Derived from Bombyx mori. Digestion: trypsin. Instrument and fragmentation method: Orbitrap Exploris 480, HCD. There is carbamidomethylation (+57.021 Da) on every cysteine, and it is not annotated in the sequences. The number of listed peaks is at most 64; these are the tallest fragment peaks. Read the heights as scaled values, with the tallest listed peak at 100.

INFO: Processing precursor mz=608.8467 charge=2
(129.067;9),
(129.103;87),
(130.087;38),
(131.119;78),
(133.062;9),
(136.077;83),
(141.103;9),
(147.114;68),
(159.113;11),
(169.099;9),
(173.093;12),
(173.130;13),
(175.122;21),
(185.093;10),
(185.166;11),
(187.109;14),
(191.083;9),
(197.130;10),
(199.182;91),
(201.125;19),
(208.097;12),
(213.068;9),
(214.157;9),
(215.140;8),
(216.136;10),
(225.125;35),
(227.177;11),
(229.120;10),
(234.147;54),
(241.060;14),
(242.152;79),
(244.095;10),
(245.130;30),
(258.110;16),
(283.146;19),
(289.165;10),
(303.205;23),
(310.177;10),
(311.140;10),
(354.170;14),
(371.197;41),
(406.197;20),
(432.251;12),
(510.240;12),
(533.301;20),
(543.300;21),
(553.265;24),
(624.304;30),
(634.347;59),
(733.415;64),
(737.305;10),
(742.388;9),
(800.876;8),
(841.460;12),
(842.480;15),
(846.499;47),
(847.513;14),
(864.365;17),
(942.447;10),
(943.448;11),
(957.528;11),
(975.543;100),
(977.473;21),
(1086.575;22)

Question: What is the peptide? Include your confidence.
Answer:
#1 LQEIVTTEGVK [firm, 99%]

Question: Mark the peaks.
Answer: {"y9": 975.543, "y1-H2O": 129.103, "b2": 242.152, "y1": 147.114, "y7": 733.415, "y6": 634.347, "y8": 846.499, "b3": 371.197, "y1-NH3": 130.087, "b2-NH3": 225.125, "y3": 303.205, "y10-NH3": 1086.575, "y10-H2O^2": 543.300, "y5": 533.301, "internal VT": 201.125, "internal QE": 258.110, "b3-NH3": 354.170, "internal VT-CO": 173.130, "y4": 432.251, "y9-H2O": 957.528, "a2": 214.157}

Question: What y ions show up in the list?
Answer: y1, y3, y4, y5, y6, y7, y8 and y9.

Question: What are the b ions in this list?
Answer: b2 and b3.

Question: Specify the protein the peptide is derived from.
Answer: Activator 1 subunit 5 (692838, Q2F659), residues 176 to 186.